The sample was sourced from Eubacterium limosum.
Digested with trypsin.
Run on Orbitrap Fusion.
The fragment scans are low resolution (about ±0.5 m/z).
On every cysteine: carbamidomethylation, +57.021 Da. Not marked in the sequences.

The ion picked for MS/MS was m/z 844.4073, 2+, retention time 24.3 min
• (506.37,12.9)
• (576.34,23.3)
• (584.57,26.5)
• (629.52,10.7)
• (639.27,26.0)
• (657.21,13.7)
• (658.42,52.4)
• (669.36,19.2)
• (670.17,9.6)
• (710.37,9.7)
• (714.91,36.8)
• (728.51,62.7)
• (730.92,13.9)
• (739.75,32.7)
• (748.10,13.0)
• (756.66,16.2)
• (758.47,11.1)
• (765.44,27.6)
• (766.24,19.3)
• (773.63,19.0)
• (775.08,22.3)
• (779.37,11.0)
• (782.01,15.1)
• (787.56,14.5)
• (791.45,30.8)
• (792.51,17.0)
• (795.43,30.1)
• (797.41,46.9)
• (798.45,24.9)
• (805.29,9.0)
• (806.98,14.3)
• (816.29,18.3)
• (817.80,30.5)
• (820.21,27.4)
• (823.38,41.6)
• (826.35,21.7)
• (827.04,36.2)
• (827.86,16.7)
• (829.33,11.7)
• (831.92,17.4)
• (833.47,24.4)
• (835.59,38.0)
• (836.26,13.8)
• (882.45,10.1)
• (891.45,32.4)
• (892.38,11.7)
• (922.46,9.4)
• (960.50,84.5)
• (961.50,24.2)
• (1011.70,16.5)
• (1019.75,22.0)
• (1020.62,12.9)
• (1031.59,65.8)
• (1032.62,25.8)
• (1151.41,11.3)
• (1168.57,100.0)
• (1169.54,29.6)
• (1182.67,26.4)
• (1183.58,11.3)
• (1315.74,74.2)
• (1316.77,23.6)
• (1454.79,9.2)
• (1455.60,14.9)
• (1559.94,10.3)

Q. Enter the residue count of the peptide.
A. Residue count: 16.

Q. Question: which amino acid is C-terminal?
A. K = lysine.

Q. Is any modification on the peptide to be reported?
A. No, nothing to report.

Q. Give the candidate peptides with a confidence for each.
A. SATIFHAYGAYSGQSK, probability 99%

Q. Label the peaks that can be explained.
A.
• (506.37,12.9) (y5)
• (576.34,23.3) (unknown)
• (584.57,26.5) (unknown)
• (629.52,10.7) (unknown)
• (639.27,26.0) (unknown)
• (657.21,13.7) (unknown)
• (658.42,52.4) (y12^2+)
• (669.36,19.2) (y6)
• (670.17,9.6) (y6 M+1)
• (710.37,9.7) (b7-H2O)
• (714.91,36.8) (y13^2+)
• (728.51,62.7) (b7)
• (730.92,13.9) (unknown)
• (739.75,32.7) (unknown)
• (748.10,13.0) (unknown)
• (756.66,16.2) (unknown)
• (758.47,11.1) (unknown)
• (765.44,27.6) (y14^2+)
• (766.24,19.3) (unknown)
• (773.63,19.0) (unknown)
• (775.08,22.3) (unknown)
• (779.37,11.0) (unknown)
• (782.01,15.1) (unknown)
• (787.56,14.5) (unknown)
• (791.45,30.8) (unknown)
• (792.51,17.0) (unknown)
• (795.43,30.1) (unknown)
• (797.41,46.9) (y8)
• (798.45,24.9) (y8 M+1)
• (805.29,9.0) (unknown)
• (806.98,14.3) (unknown)
• (816.29,18.3) (unknown)
• (817.80,30.5) (unknown)
• (820.21,27.4) (unknown)
• (823.38,41.6) (unknown)
• (826.35,21.7) (unknown)
• (827.04,36.2) (unknown)
• (827.86,16.7) (unknown)
• (829.33,11.7) (unknown)
• (831.92,17.4) (unknown)
• (833.47,24.4) (unknown)
• (835.59,38.0) (precursor-H2O^2+)
• (836.26,13.8) (unknown)
• (882.45,10.1) (unknown)
• (891.45,32.4) (b8)
• (892.38,11.7) (b8 M+1)
• (922.46,9.4) (unknown)
• (960.50,84.5) (y9)
• (961.50,24.2) (y9 M+1)
• (1011.70,16.5) (unknown)
• (1019.75,22.0) (unknown)
• (1020.62,12.9) (unknown)
• (1031.59,65.8) (y10)
• (1032.62,25.8) (y10 M+1)
• (1151.41,11.3) (unknown)
• (1168.57,100.0) (y11)
• (1169.54,29.6) (y11 M+1)
• (1182.67,26.4) (b11)
• (1183.58,11.3) (b11 M+1)
• (1315.74,74.2) (y12)
• (1316.77,23.6) (y12 M+1)
• (1454.79,9.2) (b14)
• (1455.60,14.9) (unknown)
• (1559.94,10.3) (unknown)

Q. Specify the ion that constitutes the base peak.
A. The ion y11 gives the peak at m/z 1168.57; it corresponds to the last 11 residues (HAYGAYSGQSK), charge 1+.

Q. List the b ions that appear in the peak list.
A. b7, b8, b11 and b14.